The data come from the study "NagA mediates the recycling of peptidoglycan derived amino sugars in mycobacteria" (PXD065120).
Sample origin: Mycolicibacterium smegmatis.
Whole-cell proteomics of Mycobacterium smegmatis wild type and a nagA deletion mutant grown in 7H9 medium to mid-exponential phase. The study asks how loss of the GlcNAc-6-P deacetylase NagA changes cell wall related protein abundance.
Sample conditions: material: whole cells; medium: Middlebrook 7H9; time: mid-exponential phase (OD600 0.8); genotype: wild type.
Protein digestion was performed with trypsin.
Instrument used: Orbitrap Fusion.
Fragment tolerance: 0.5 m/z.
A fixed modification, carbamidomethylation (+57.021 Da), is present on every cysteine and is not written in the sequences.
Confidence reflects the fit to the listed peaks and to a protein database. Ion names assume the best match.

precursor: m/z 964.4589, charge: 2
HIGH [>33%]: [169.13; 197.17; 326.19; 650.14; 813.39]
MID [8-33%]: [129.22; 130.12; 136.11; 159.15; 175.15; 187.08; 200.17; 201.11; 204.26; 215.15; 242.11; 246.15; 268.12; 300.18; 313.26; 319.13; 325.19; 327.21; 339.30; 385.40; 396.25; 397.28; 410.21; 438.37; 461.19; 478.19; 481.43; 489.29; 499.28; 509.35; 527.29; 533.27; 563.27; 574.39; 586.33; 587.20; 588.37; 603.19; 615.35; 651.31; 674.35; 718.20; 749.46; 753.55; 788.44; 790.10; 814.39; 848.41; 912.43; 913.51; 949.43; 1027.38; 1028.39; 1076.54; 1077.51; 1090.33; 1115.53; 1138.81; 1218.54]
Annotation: 175.15 y_1 +R, 563.27 y_5, 650.14 y_6 +S, 813.39 y_7 +Y, 912.43 y_8 +V, 1027.38 y_9 +D, 187.08 b_2 +EG, 300.18 b_3 +L, 788.44 b_7, 1115.53 b_10 +LDV, 215.15 y_2-NH3, 169.13 b_2-H2O, 478.19 b_5-H2O, 159.15 a_2, 136.11 Y immonium, 651.31 y_6 iso1, 814.39 y_7 iso1, 1028.39 y_9 iso1
Match: EGLPVEYLDVYSPSM(+15.99)GR
Match confidence: very high
Also possible: none in contention
Theoretical neutral mass: 1926.9033 Da; Precursor mass error: -0.0 ppm; Intensity explained: 35%; Bonds covered: 9 of 16; Source protein: Secreted antigen 85-A FbpA (fbpA, I7GAR2); Position in protein: 46-62; Species: Mycolicibacterium smegmatis; Observed mass: 1926.903 Da; Order not shown by the fragments: E1-G2, P4-Y7, P13-G16